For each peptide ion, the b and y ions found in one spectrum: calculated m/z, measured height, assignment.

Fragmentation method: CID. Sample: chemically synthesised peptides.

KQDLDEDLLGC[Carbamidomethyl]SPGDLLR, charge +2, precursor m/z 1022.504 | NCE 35
```text
#1 <288.2030, 10> = y_2+
#2 <372.1878, 50> = b_3+
#3 <401.2871, 170> = y_3+
#4 <485.2718, 30> = b_4+
#5 <487.7398, 60> = y_9++
#6 <516.3140, 20> = y_4+
#7 <544.2819, 10> = y_10++
#8 <573.3355, 20> = y_5+
#9 <600.2988, 180> = b_5+
#10 <644.2979, 30> = b_11++
#11 <658.3373, 50> = y_12++
#12 <670.3882, 290> = y_6+
#13 <687.8139, 30> = b_12++
#14 <722.8586, 20> = y_13++
#15 <729.3414, 100> = b_6+
#16 <736.3403, 90> = b_13++
#17 <757.4203, 320> = y_7+
#18 <764.8510, 30> = b_14++
#19 <780.3721, 40> = y_14++
#20 <822.3645, 60> = b_15++
#21 <836.9142, 50> = y_15++
#22 <844.3683, 270> = b_7+
#23 <878.9066, 70> = b_16++
#24 <894.4276, 60> = y_16++
#25 <917.4509, 160> = y_8+
#26 <935.4485, 90> = b_17++
#27 <957.4524, 250> = b_8+
#28 <958.4569, 220> = y_17++
#29 <974.4724, 999> = y_9+
#30 <1070.5364, 290> = b_9+
#31 <1087.5564, 340> = y_10+
#32 <1127.5579, 70> = b_10+
#33 <1200.6405, 330> = y_11+
#34 <1287.5885, 160> = b_11+
#35 <1315.6675, 230> = y_12+
#36 <1374.6206, 140> = b_12+
#37 <1444.7101, 320> = y_13+
#38 <1471.6733, 20> = b_13+
#39 <1528.6948, 20> = b_14+
#40 <1559.7369, 120> = y_14+
#41 <1643.7218, 140> = b_15+
#42 <1672.8210, 90> = y_15+
#43 <1756.8058, 30> = b_16+
#44 <1787.8480, 150> = y_16+
#45 <1869.8899, 100> = b_17+
```

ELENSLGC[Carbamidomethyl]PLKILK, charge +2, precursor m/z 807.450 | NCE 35
```text
#1 <243.1339, 19> = b_2+
#2 <260.1969, 96> = y_2+
#3 <372.1765, 38> = b_3+
#4 <373.2809, 173> = y_3+
#5 <486.2195, 19> = b_4+
#6 <501.3759, 96> = y_4+
#7 <573.2515, 58> = b_5+
#8 <614.4600, 19> = y_5+
#9 <621.8655, 365> = y_11++
#10 <677.8554, 115> = b_12++
#11 <686.3356, 365> = b_6+
#12 <711.5127, 461> = y_6+
#13 <734.3974, 38> = b_13++
#14 <742.9289, 96> = y_13++
#15 <743.3570, 154> = b_7+
#16 <871.5434, 173> = y_7+
#17 <903.3876, 38> = b_8+
#18 <928.5648, 999> = y_8+
#19 <1000.4404, 19> = b_9+
#20 <1041.6489, 307> = y_9+
#21 <1113.5245, 115> = b_10+
#22 <1128.6809, 230> = y_10+
#23 <1241.6195, 58> = b_11+
#24 <1242.7239, 154> = y_11+
#25 <1354.7035, 269> = b_12+
#26 <1371.7665, 38> = y_12+
#27 <1467.7876, 250> = b_13+
```

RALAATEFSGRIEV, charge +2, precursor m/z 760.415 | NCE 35
```text
#1 <341.2296, 20> = b_3+
#2 <412.2667, 50> = b_4+
#3 <430.7349, 40> = b_8++
#4 <474.2509, 10> = b_9++
#5 <483.3038, 50> = b_5+
#6 <516.3140, 20> = y_4+
#7 <554.7853, 10> = y_10++
#8 <573.3355, 50> = y_5+
#9 <580.8122, 500> = b_11++
#10 <584.3515, 50> = b_6+
#11 <590.3038, 20> = y_11++
#12 <637.3542, 140> = b_12++
#13 <646.8459, 40> = y_12++
#14 <660.3675, 50> = y_6+
#15 <701.8755, 999> = b_13++
#16 <713.3940, 400> = b_7+
#17 <807.4359, 310> = y_7+
#18 <860.4625, 150> = b_8+
#19 <936.4785, 30> = y_8+
#20 <947.4945, 90> = b_9+
#21 <1004.5160, 70> = b_10+
#22 <1037.5262, 70> = y_9+
#23 <1108.5634, 80> = y_10+
#24 <1179.6005, 70> = y_11+
#25 <1292.6844, 80> = y_12+
#26 <1363.7216, 130> = y_13+
```

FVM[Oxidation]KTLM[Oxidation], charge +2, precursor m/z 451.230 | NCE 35
```text
#1 <166.0532, 100> = y_1+
#2 <247.1441, 260> = b_2+
#3 <279.1373, 30> = y_2+
#4 <328.1613, 20> = y_5++
#5 <377.6955, 160> = y_6++
#6 <380.1850, 20> = y_3+
#7 <394.1795, 80> = b_3+
#8 <508.2799, 130> = y_4+
#9 <522.2745, 20> = b_4+
#10 <623.3221, 30> = b_5+
#11 <655.3154, 999> = y_5+
#12 <736.4062, 120> = b_6+
#13 <754.3838, 40> = y_6+
```

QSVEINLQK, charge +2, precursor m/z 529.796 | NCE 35
```text
#1 <275.1714, 62> = y_2+
#2 <388.2554, 125> = y_3+
#3 <422.2504, 62> = y_7++
#4 <502.2984, 999> = y_4+
#5 <615.3824, 437> = y_5+
#6 <744.4250, 312> = y_6+
#7 <843.4935, 125> = y_7+
```

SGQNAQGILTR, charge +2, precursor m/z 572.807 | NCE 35
```text
#1 <175.1190, 120> = y_1+
#2 <273.1194, 100> = b_3+
#3 <276.1666, 380> = y_2+
#4 <280.1818, 70> = y_5++
#5 <344.2110, 50> = y_6++
#6 <379.7296, 30> = y_7++
#7 <387.1623, 150> = b_4+
#8 <389.2507, 979> = y_3+
#9 <436.7511, 30> = y_8++
#10 <458.1994, 470> = b_5+
#11 <500.7803, 260> = y_9++
#12 <502.3347, 190> = y_4+
#13 <529.2911, 170> = y_10++
#14 <559.3562, 999> = y_5+
#15 <586.2579, 160> = b_6+
#16 <643.2794, 60> = b_7+
#17 <687.4148, 769> = y_6+
#18 <756.3635, 410> = b_8+
#19 <758.4519, 320> = y_7+
#20 <869.4476, 230> = b_9+
#21 <872.4948, 440> = y_8+
#22 <970.4952, 120> = b_10+
#23 <1000.5534, 20> = y_9+
```

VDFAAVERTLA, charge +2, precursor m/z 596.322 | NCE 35
```text
#1 <203.1390, 59> = y_2+
#2 <215.1026, 47> = b_2+
#3 <304.1867, 24> = y_3+
#4 <362.1711, 59> = b_3+
#5 <415.7402, 12> = y_8++
#6 <433.2082, 118> = b_4+
#7 <444.7323, 71> = b_8++
#8 <460.2878, 141> = y_4+
#9 <489.2744, 165> = y_9++
#10 <495.2562, 482> = b_9++
#11 <504.2453, 259> = b_5+
#12 <546.7878, 71> = y_10++
#13 <551.7982, 999> = b_10++
#14 <589.3304, 200> = y_5+
#15 <603.3137, 47> = b_6+
#16 <688.3988, 353> = y_6+
#17 <732.3563, 82> = b_7+
#18 <759.4359, 247> = y_7+
#19 <830.4730, 94> = y_8+
#20 <888.4574, 165> = b_8+
#21 <977.5414, 47> = y_9+
#22 <989.5051, 505> = b_9+
#23 <1092.5684, 12> = y_10+
```

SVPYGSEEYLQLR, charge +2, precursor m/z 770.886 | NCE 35
```text
#1 <416.2616, 10> = y_3+
#2 <677.8355, 999> = y_11++
#3 <821.4516, 10> = y_6+
#4 <1094.5476, 20> = y_9+
#5 <1354.6637, 20> = y_11+
```

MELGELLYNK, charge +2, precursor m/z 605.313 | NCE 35
```text
#1 <261.0904, 460> = b_2+
#2 <374.1744, 160> = b_3+
#3 <424.2191, 290> = y_3+
#4 <431.1959, 30> = b_4+
#5 <475.2713, 90> = y_8++
#6 <537.3031, 180> = y_4+
#7 <539.7926, 20> = y_9++
#8 <560.2385, 90> = b_5+
#9 <650.3872, 200> = y_5+
#10 <673.3225, 120> = b_6+
#11 <779.4298, 80> = y_6+
#12 <786.4066, 200> = b_7+
#13 <836.4512, 559> = y_7+
#14 <949.4699, 999> = b_8+
#15 <1063.5128, 40> = b_9+
#16 <1078.5779, 100> = y_9+
```

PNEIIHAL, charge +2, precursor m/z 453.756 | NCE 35
```text
#1 <132.1019, 40> = y_1+
#2 <203.1390, 120> = y_2+
#3 <212.1030, 230> = b_2+
#4 <227.1446, 50> = y_4++
#5 <340.1979, 380> = y_3+
#6 <341.1456, 320> = b_3+
#7 <348.2080, 30> = y_6++
#8 <352.6899, 859> = b_6++
#9 <388.2085, 999> = b_7++
#10 <405.2294, 10> = y_7++
#11 <453.2820, 30> = y_4+
#12 <566.3661, 170> = y_5+
#13 <567.3137, 190> = b_5+
#14 <695.4086, 360> = y_6+
#15 <704.3726, 210> = b_6+
#16 <775.4097, 110> = b_7+
#17 <809.4516, 200> = y_7+
```

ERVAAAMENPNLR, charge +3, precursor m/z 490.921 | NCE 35
```text
#1 <175.1190, 31> = y_1+
#2 <250.1530, 359> = y_4++
#3 <264.1505, 16> = b_5++
#4 <288.2030, 62> = y_2+
#5 <299.6690, 78> = b_6++
#6 <307.1745, 265> = y_5++
#7 <365.1892, 375> = b_7++
#8 <371.6957, 203> = y_6++
#9 <385.2194, 31> = b_3+
#10 <402.2459, 78> = y_3+
#11 <429.7105, 968> = b_8++
#12 <437.2160, 187> = y_7++
#13 <456.2565, 78> = b_4+
#14 <472.7346, 250> = y_8++
#15 <499.2987, 999> = y_4+
#16 <508.2531, 125> = y_9++
#17 <527.2936, 125> = b_5+
#18 <535.2584, 78> = b_10++
#19 <543.7717, 47> = y_10++
#20 <592.2798, 62> = b_11++
#21 <593.3058, 31> = y_11++
#22 <598.3307, 500> = b_6+
#23 <613.3416, 671> = y_5+
#24 <648.8219, 109> = b_12++
#25 <671.3564, 47> = y_12++
#26 <729.3712, 297> = b_7+
#27 <742.3842, 265> = y_6+
#28 <858.4138, 140> = b_8+
#29 <873.4247, 31> = y_7+
#30 <972.4567, 62> = b_9+
```

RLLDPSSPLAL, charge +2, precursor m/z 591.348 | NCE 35
```text
#1 <203.1390, 30> = y_2+
#2 <383.2765, 30> = b_3+
#3 <413.2758, 170> = y_4+
#4 <433.7402, 30> = b_8++
#5 <490.2822, 140> = b_9++
#6 <498.3035, 110> = b_4+
#7 <500.3079, 20> = y_5+
#8 <525.8007, 999> = b_10++
#9 <682.3882, 30> = b_6+
#10 <684.3926, 70> = y_7+
#11 <769.4203, 220> = b_7+
#12 <799.4196, 20> = y_8+
#13 <979.5571, 100> = b_9+
#14 <1050.5942, 30> = b_10+
```